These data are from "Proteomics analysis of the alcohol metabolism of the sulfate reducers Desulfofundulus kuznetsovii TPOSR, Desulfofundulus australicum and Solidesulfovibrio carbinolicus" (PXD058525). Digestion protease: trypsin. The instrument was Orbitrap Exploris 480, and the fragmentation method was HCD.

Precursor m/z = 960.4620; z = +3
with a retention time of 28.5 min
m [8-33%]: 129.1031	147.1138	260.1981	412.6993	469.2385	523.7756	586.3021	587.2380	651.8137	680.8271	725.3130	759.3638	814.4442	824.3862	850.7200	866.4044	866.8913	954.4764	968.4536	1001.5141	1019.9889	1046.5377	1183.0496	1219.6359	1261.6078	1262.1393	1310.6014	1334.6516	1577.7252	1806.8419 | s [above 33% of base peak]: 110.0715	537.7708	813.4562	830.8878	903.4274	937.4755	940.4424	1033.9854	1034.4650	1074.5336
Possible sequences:
#1 RMEGHNVLHPMGWDAFGMPAENAAIK [99%]
Modifications: none; Formula: C126H191N37O35S3; Calculated mass: 2878.3465 Da; Bond coverage: 14 of 25; Source protein: Leucine--tRNA ligase (leuS, A0A4P6HP58); Residues: 66-91
Peaks accounted for: 147.1138 [y1], 260.1981 [y2], 813.4562 [y8], 1001.5141 [y10], 1219.6359 [y12], 1334.6516 [y13], 1577.7252 [y15], 903.4274 [y17++], 725.3130 [b6], 824.3862 [b7], 412.6993 [b7++], 937.4755 [b8], 469.2385 [b8++], 1074.5336 [b9], 537.7708 [b9++], 586.3021 [b10++], 651.8137 [b11++], 830.8878 [b14++], 866.4044 [b15++], 968.4536 [b17++], 1033.9854 [b18++], 1310.6014 [b24++], 129.1031 [y1-H2O], 1019.9889 [y19-NH3++], 1046.5377 [a9], 954.4764 [parent-H2O+++], 110.0715 [imm. H]